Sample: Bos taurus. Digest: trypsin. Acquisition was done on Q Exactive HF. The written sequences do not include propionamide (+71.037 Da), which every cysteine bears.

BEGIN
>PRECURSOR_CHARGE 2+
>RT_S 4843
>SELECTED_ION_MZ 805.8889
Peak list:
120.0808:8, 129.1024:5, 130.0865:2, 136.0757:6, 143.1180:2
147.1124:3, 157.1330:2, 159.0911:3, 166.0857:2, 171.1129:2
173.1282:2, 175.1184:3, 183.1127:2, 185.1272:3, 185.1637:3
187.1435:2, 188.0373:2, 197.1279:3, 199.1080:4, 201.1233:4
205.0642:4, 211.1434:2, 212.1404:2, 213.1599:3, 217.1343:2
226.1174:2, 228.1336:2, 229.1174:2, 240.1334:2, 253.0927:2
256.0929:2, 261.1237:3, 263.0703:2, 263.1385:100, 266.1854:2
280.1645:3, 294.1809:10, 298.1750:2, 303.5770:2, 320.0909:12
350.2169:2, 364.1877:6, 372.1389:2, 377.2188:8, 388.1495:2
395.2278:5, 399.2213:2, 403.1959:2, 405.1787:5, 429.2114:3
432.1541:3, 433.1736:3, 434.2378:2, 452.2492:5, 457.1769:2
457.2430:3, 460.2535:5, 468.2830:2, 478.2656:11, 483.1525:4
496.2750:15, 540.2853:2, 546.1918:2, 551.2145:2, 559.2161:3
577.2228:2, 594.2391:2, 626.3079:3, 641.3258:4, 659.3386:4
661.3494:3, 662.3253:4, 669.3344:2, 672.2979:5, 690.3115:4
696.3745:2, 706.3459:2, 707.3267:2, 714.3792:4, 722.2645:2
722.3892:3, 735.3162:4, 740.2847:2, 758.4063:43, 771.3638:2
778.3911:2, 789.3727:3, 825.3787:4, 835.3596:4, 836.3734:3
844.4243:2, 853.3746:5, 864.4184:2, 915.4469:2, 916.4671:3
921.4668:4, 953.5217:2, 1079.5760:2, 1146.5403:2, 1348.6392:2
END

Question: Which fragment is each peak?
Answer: 166.0857 [y1 +F], 263.1385 [y2 +P], 364.1877 [y3 +T], 661.3494 [y6 +PVT], 758.4063 [y7 +P], 921.4668 [y8 +Y], 205.0642 [b2 +GM[Oxidation]], 320.0909 [b3 +D], 433.1736 [b4 +L], 577.2228 [b6 +SG], 690.3115 [b7 +I], 853.3746 [b8 +Y], 1146.5403 [b11 +PPV], 1348.6392 [b13 +TT], 256.0929 [b3-64], 559.2161 [b6-18], 626.3079 [b7-64], 672.2979 [b7-18], 789.3727 [b8-64], 835.3596 [b8-18], 405.1787 [a4], 825.3787 [a8], 143.1180 [internal GI-28], 171.1129 [internal GI], 173.1282 [internal LS-28], 183.1127 [internal LS-18], 197.1279 [internal PV], 199.1080 [internal TP], 201.1233 [internal LS], 229.1174 [internal DL], 261.1237 [internal YP], 263.0703 [internal M[Oxidation]D], 280.1645 [internal PVT-18], 294.1809 [internal PPV], 298.1750 [internal PVT], 395.2278 [internal PPVT], 399.2213 [internal PVTT], 457.2430 [internal YPPV], 496.2750 [internal PPVTT], 120.0808 [imm(F)], 136.0757 [imm(Y)]

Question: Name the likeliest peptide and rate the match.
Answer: GM[Oxidation]DLSGIYPPVTTPF [very strong, 99%]

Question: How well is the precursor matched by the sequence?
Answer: That is an error of -4.1 ppm, since the calculated m/z is 805.8922.